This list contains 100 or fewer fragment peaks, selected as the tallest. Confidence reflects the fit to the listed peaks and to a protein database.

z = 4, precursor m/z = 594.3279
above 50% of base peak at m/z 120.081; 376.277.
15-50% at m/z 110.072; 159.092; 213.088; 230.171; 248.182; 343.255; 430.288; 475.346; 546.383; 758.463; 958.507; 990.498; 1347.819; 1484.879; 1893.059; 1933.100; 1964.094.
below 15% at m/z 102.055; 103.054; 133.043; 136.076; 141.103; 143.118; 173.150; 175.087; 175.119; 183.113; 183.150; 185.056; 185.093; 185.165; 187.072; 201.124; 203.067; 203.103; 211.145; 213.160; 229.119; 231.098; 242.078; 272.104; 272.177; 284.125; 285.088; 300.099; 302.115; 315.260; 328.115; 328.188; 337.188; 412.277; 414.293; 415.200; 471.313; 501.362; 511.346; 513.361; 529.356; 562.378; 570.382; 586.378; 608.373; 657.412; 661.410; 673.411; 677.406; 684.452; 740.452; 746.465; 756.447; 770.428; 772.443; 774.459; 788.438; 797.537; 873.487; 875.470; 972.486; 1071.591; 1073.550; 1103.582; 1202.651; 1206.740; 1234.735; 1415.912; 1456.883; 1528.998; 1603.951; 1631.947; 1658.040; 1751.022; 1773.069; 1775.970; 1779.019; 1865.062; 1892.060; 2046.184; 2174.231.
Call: [+229.1629]-ISVGSDSDLVIWDPDAVK[+229.1629]
ID confidence: 0.99
Theoretical neutral mass: 2373.2833 Da | Precursor error: -0.4 ppm | Matched intensity: 42% | Bonds covered: 16 of 17 | Protein's organism: Homo sapiens | Order not shown by the fragments: I11-W12
Peaks accounted for:
| m/z | ion |
|---|---|
| 376.277 | y1 |
| 475.346 | y2 |
| 546.383 | y3 |
| 661.410 | y4 |
| 758.463 | y5 |
| 873.487 | y6 |
| 343.255 | b1 |
| 430.288 | b2 |
| 529.356 | b3 |
| 586.378 | b4 |
| 673.411 | b5 |
| 788.438 | b6 |
| 875.470 | b7 |
| 990.498 | b8 |
| 1103.582 | b9 |
| 1202.651 | b10 |
| 740.452 | y5-H2O |
| 412.277 | b2-H2O |
| 511.346 | b3-H2O |
| 770.428 | b6-H2O |
| 972.486 | b8-H2O |
| 315.260 | a1 |
| 501.362 | a3 |
| 284.125 | internal PDA |
| 328.115 | internal DPD |
| 328.188 | internal DLV |
| 415.200 | internal IWD |
| 159.092 | immonium W |
| 230.171 | intact tag |

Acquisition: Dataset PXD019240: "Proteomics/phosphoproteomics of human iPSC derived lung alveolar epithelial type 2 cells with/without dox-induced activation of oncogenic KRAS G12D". The sample is from Homo sapiens. Conditions of this sample: strain: iPSC line with NKX2-1 GFP and SFTPC tdTomato reporters; material: iPSC-derived alveolar epithelial type 2 cells; genotype: doxycycline-inducible KRAS G12D in AAVS1; extract: whole proteome; tmt mix: doxycycline vs vehicle. Cleavage enzyme: trypsin. Spectra were acquired on Q Exactive HF-X. Processing: isotope clusters collapsed and converted to charge 1; other peaks left as measured.